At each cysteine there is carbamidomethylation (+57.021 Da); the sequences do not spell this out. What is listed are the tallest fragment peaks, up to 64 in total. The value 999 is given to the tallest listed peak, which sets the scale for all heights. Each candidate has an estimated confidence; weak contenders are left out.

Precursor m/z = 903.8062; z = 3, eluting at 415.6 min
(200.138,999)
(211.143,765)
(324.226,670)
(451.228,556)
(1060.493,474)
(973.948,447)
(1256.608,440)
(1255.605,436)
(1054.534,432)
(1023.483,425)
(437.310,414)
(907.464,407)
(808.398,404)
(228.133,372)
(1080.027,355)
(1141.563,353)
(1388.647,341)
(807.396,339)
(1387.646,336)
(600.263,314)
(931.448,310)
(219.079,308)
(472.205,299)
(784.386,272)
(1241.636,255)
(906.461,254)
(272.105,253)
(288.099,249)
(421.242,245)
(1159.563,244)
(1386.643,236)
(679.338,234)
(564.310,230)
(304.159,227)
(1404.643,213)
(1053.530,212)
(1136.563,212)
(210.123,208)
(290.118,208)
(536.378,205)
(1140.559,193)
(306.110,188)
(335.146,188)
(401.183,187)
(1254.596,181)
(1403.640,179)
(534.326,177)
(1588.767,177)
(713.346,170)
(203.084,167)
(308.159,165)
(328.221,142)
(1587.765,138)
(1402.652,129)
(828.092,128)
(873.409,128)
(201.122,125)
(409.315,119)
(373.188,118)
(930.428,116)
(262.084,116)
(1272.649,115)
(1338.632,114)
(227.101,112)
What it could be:
* QVPLLLVSNSEEQLVEFAIQHCR (confident)
Modified residues: only the fixed ones | Molecular formula: C119H193N33O37S | Bonds covered: 16 of 22 | From protein: ADP-ribosylation/Crystallin J1 (TRIADDRAFT_61158, B3SA73) | Protein positions: 38-60 | Neutral mass: 2708.397 Da
Assignments: a2 200.138; internal PL 211.143; internal PLL 324.226; y8 1060.493; y16^2 973.948; y10-NH3 13C 1256.608; y10-NH3 1255.605; y17^2 1023.483; internal PLLL 437.310; b2 228.133; y18^2 1080.027; y9-H2O 1141.563; y4 600.263; y7 931.448; y3 472.205; y6 784.386; y21^2 1241.636; b4-NH3 421.242; y9 1159.563; y19^2 1136.563; b2-H2O 210.123; internal PLLLV 536.378; y2 335.146; b5-NH3 534.326; y5 713.346; b3-NH3 308.159; y21^3 828.092; y14^2 873.409; y15^2 930.428; y10 1272.649
Probably co-isolated: AM(+15.99)SIMNSFVQDIFER, 2+, precursor 902.42. Ions: b2 219.079; y2 304.159; b3 306.110; y3 451.228; y4 564.310; y5 679.338; y6 807.396; y7 906.461; y8 1053.530; y9 1140.559; y10 1254.596

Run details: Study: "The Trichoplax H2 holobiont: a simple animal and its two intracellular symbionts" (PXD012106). organism=Trichoplax sp. H2. Conditions of this sample: material: whole animals. The proteins underwent trypsin digestion. MS instrument: Q Exactive | fragmentation: HCD.